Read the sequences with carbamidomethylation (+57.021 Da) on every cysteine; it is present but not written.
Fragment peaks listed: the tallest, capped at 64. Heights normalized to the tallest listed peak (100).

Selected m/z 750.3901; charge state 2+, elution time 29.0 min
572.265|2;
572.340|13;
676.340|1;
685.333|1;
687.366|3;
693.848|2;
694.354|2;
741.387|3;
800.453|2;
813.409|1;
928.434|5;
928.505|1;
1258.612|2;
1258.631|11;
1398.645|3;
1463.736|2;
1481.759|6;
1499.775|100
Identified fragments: 572.340 [y5]; 687.366 [y6]; 800.453 [y7]; 928.505 [y8]; 1258.631 [y11]; 693.848 [y12++]; 572.265 [b5]; 813.409 [b7]; 928.434 [b8]; 685.333 [y12-NH3++]; 741.387 [parent-H2O++]; 1499.775 [parent]; 694.354 [y12++ isotope]
Top candidate: IQSQDQIDPKAEK (99%)
PTMs: none | Molecular formula: C63H106N18O24 | Calculated mass: 1498.7627 Da | Precursor mass error: +1.9 ppm | Source protein: Capsid and scaffold protein (A0A6M4B771) | Protein positions: 248-260 | Measured neutral mass: 1498.766 Da

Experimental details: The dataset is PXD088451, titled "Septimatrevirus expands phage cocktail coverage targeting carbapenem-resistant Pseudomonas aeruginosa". The enzyme used for digestion was trypsin. MS instrument: timsTOF HT.